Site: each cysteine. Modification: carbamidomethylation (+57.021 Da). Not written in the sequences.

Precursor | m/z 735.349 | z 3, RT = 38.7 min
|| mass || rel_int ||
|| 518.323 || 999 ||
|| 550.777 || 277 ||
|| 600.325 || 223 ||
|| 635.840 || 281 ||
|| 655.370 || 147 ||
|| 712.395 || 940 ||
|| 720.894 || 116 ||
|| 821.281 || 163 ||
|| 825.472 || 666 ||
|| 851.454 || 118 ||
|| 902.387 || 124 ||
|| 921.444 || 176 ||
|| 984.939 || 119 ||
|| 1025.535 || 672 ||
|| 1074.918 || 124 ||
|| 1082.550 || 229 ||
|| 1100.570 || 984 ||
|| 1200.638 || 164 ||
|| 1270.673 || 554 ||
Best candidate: AGSM(ox)DNGDGIAVGW(diox)LGHPVFR - 40%
Fragment annotation: 550.78 is y9^2+, 600.33 is y10^2+, 635.84 is y11^2+, 655.37 is y5, 712.40 is y6, 720.89 is y13^2+, 821.28 is b9, 825.47 is y7, 921.44 is y17^2+, 1100.57 is y9, 1270.67 is y11

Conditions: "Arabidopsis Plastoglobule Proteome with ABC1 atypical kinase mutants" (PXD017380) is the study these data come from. Species of origin: Arabidopsis thaliana. Recorded for this sample: strain: Col-0; time: 2.5 weeks growth; medium: soil, 16 hour photoperiod. Proteins were subjected to digestion with trypsin. Instrument for these spectra: Q Exactive.